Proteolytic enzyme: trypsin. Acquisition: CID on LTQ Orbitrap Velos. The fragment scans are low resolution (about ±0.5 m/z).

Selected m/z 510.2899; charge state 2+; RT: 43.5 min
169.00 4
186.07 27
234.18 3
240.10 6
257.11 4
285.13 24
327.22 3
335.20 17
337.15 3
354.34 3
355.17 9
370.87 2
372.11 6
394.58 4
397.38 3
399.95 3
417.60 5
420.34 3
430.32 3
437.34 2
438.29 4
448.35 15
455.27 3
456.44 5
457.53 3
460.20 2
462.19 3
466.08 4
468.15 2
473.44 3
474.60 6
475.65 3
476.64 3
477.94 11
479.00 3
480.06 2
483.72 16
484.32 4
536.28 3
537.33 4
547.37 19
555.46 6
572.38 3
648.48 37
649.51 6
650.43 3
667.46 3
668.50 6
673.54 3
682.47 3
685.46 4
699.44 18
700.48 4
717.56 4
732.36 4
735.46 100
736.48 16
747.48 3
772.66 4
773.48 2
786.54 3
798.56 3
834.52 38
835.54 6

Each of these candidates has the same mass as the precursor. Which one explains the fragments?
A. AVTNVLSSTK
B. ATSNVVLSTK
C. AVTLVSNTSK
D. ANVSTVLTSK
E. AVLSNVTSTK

D fits best. Series b and y, matched ions: 4 for A, 8 for B, 7 for C, 16 for D and 7 for E.

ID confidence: very strong, 99%
Peak identities: 169.00: b2-NH3; 186.07: b2; 234.18: y2; 257.11: a3; 285.13: b3; 335.20: y3; 355.17: b4-NH3; 372.11: b4; 430.32: y4-H2O; 448.35: y4; 455.27: b5-H2O; 547.37: y5; 572.38: b6; 648.48: y6; 649.51: y6 isotope; 667.46: b7-H2O; 685.46: b7; 735.46: y7; 736.48: y7 isotope; 786.54: b8; 834.52: y8; 835.54: y8 isotope